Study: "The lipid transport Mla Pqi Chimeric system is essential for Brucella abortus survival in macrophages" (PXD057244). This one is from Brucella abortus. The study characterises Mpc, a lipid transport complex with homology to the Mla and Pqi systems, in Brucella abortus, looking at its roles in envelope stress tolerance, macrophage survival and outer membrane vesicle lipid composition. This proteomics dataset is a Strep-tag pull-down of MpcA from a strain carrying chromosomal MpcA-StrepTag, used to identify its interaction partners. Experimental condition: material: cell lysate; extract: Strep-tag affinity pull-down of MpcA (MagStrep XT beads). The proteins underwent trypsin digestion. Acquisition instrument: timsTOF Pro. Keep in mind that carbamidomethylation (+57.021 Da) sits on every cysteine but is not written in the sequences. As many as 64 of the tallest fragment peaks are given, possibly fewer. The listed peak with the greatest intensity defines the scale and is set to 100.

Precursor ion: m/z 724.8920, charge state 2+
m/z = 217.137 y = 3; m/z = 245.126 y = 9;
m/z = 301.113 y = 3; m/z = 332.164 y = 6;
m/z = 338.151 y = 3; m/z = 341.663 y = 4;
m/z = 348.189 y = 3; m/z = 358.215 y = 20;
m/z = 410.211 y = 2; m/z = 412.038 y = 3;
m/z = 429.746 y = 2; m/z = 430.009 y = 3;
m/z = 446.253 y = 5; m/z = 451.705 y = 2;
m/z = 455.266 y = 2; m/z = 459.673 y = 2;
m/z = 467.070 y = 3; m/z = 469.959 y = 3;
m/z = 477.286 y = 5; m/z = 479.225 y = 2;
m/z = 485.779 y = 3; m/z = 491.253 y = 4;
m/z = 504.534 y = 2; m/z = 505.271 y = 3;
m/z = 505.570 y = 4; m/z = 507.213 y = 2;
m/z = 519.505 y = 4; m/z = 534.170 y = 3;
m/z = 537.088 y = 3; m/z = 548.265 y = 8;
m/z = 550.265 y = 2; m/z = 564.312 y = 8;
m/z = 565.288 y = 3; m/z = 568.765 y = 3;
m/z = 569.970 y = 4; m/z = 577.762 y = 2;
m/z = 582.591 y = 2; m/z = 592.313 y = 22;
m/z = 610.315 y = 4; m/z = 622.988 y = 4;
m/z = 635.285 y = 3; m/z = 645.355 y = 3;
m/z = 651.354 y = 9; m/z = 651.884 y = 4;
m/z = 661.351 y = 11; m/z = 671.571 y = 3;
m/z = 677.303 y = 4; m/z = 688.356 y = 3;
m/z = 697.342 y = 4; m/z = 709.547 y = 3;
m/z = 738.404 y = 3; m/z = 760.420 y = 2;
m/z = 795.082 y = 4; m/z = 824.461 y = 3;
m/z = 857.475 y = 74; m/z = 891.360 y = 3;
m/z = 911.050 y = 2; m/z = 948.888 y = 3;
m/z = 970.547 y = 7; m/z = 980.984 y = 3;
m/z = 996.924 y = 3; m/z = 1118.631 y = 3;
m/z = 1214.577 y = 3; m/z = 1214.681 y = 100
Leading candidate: FSPFLPVIGGGETK
Certainty: 99%
PTMs: none | Calculated monoisotopic mass: 1447.7711 Da | Precursor error: -1.2 ppm | Backbone bonds with an ion: 9 of 13 | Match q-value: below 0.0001 | Source protein: NADH-ubiquinone oxidoreductase 39 kd subunit (BAB2_1002, Q2YJP7) | Protein positions: 180-193 | Protein's organism: Brucella abortus | Residues the ladder does not order: G10-K14
Labelled peaks: 491.253 y5, 548.265 y6 +G, 661.351 y7 +I, 760.420 y8 +V, 857.475 y9 +P, 970.547 y10 +L, 485.779 y10^2+, 1214.681 y12 +PF, 651.354 y13^2+ +S, 332.164 b3 +FSP, 479.225 b4 +F, 592.313 b5 +L, 245.126 int(PF), 301.113 int(GGGE), 358.215 int(PFL), 455.266 int(PFLP)